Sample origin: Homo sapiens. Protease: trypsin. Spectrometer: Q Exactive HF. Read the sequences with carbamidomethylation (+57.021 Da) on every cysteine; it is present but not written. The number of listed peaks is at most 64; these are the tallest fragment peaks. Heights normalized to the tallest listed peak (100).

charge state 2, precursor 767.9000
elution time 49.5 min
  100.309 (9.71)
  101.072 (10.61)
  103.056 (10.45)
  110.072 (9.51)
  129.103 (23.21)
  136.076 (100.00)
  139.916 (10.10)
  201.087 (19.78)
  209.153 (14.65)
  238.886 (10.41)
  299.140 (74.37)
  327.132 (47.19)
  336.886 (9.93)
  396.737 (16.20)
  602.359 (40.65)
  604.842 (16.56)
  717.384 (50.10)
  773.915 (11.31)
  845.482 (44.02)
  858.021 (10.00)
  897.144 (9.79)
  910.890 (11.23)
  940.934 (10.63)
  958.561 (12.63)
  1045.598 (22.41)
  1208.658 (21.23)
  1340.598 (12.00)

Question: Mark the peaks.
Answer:
* 602.359 = y_6
* 717.384 = y_7 +D
* 845.482 = y_8 +K
* 958.561 = y_9 +I
* 1045.598 = y_10 +S
* 1208.658 = y_11 +Y
* 327.132 = b_2 +YY
* 299.140 = a_2
* 136.076 = immonium Y

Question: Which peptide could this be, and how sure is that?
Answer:
1. YYYSIKDISIGGR - 99%